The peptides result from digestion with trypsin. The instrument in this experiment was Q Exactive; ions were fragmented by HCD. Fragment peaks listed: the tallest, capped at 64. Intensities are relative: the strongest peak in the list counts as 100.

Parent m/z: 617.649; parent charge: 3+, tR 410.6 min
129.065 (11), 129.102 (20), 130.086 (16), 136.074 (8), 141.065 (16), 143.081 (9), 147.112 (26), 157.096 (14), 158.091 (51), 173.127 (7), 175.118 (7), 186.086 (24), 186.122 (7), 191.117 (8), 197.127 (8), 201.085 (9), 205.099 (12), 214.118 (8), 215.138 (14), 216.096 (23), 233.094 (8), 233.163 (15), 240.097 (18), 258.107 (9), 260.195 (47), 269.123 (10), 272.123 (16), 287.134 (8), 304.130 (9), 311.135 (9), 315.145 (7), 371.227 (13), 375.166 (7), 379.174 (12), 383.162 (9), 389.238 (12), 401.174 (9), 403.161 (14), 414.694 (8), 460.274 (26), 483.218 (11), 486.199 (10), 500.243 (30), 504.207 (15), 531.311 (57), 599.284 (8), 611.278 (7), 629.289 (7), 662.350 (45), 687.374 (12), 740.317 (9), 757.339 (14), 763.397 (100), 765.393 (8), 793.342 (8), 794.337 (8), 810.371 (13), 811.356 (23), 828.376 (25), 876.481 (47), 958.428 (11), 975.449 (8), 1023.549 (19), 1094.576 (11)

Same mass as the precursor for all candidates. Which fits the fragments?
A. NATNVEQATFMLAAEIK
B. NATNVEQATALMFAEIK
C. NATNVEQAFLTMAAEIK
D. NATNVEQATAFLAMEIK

The answer is C.

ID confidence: 0.99
Ion assignments: 763.397 (y7) | 531.311 (y5) | 158.091 (a2) | 260.195 (y2) | 876.481 (y8) | 662.350 (y6) | 500.243 (b5) | 147.112 (y1) | 460.274 (y4) | 828.376 (b8) | 186.086 (b2) | 216.096 (int. TN) | 811.356 (b8-NH3) | 129.102 (y1-H2O) | 1023.549 (y9) | 240.097 (int. EQ-H2O) | 272.123 (int. AAE) | 130.086 (y1-NH3) | 215.138 (int. LT) | 757.339 (b7) | 403.161 (int. MAAE) | 371.227 (y3-H2O) | 810.371 (b8-H2O) | 205.099 (int. TM-CO) | 389.238 (y3) | 483.218 (b5-NH3) | 1094.576 (y10) | 958.428 (b9-NH3) | 269.123 (b3-H2O) | 304.130 (int. TMA) | 143.081 (int. AA) | 740.317 (b7-NH3) | 258.107 (int. EQ) | 383.162 (b4-H2O) | 401.174 (b4) | 201.085 (int. AE) | 287.134 (b3) | 233.094 (int. TM) | 197.127 (int. LT-H2O) | 214.118 (int. NV) | 975.449 (b9) | 186.122 (int. NV-CO) | 375.166 (int. TMAA) | 611.278 (b6-H2O) | 629.289 (b6)